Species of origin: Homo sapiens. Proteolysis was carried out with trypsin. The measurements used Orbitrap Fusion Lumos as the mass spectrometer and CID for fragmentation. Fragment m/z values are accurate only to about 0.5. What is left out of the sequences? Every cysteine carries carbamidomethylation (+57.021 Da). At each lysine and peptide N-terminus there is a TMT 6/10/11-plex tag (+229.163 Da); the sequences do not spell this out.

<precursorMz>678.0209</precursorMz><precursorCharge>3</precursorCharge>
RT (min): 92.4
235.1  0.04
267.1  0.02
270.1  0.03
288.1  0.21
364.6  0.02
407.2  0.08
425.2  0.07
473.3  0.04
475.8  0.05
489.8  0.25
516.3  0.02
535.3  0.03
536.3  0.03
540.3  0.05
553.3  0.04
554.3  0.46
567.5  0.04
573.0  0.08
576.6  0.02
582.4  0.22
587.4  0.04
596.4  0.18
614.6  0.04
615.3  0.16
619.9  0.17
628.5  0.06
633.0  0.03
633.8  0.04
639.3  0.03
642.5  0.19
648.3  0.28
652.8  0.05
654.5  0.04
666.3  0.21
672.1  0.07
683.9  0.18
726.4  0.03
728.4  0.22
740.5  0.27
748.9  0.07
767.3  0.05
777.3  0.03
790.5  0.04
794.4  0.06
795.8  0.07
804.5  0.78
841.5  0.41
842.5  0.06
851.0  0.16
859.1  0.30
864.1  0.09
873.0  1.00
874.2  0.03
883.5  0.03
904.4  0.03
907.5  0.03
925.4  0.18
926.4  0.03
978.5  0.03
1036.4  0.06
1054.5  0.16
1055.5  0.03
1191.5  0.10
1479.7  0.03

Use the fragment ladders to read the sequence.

Charge 3+ and m/z 678.0209 put the neutral mass of the precursor at 2031.041 Da.

y series read C-terminus first; origin at water plus a proton (19.018):
y? 288.1: +269.1 = a gap, perhaps L/I + R
y? 425.2: +137.1 = H
y? 553.3: +128.1 = Q
y? 666.3: +113.0 = L/I
y? 794.4: +128.1 = Q
y? 925.4: +131.0 = M
y? 1054.5: +129.1 = E
y? 1191.5: +137.0 = H
Last y ion to MH+: 840.5 = a gap, not read here

b ladder, starting at 1.007 for a proton, read from the N-terminus:
b? 516.3: +515.3 = a gap, not read here
b? 615.3: +99.0 = V
b? 728.4: +113.1 = L/I
b? 841.5: +113.1 = L/I
b? 978.5: +137.0 = H
b? 1479.7: +501.2 = a gap, not read here

What the steps support is {515.3}VLLHEMQLQH{269.1}; they leave the rest open. L is written for L/I.

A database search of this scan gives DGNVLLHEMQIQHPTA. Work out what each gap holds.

515.3 Da is (tmt)-DGN, whose residues add up to 515.254.
269.1 Da is PTA, whose residues add up to 269.138.
Calculated mass 2031.041 Da; observed 2031.041 Da.

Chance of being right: 0.99
Peak assignments: y3-H2O = 270.1, y3 = 288.1, y4-H2O = 407.2, y4 = 425.2, b7++ = 489.8, b3 = 516.3, y5-H2O = 535.3, y5 = 553.3, b8++ = 554.3, b13+++ = 582.4, y10++ = 596.4, b4 = 615.3, b9++ = 619.9, y6-H2O or b15+++ = 648.3, y11++ = 652.8, y6 = 666.3, b10++ = 683.9, b5 = 728.4, b11++ = 740.5, y7-NH3 = 777.3, y7 = 794.4, b12++ = 804.5, b6 = 841.5, b6 13C = 842.5, b13-H2O++ = 864.1, b13++ = 873.0, y8 = 925.4, y8 13C = 926.4, b7 = 978.5, y9-H2O = 1036.4, y9 = 1054.5, y9 13C = 1055.5, y10 = 1191.5, b11 = 1479.7